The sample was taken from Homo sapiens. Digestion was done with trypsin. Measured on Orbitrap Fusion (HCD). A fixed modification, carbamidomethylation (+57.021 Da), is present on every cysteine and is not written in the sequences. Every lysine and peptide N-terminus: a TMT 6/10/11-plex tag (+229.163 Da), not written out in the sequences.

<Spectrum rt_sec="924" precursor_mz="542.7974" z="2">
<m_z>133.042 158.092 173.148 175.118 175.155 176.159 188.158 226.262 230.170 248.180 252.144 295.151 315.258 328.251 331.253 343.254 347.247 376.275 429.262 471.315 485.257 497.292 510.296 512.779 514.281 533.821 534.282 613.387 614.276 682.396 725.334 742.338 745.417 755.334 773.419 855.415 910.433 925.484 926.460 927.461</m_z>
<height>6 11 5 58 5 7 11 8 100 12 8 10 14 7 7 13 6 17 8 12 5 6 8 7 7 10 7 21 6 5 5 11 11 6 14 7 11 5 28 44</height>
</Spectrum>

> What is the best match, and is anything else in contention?
LQAACHR (probable, 95%)

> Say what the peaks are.
175.118 = y1 | 614.276 = y5 | 742.338 = y6 | 343.254 = b1 | 471.315 = b2 | 613.387 = b4 | 773.419 = b5 | 158.092 = y1-NH3 | 295.151 = y2-NH3 | 315.258 = a1 | 534.282 = parent-NH3^2 | 133.042 = immonium C(cam) | 230.170 = tag ion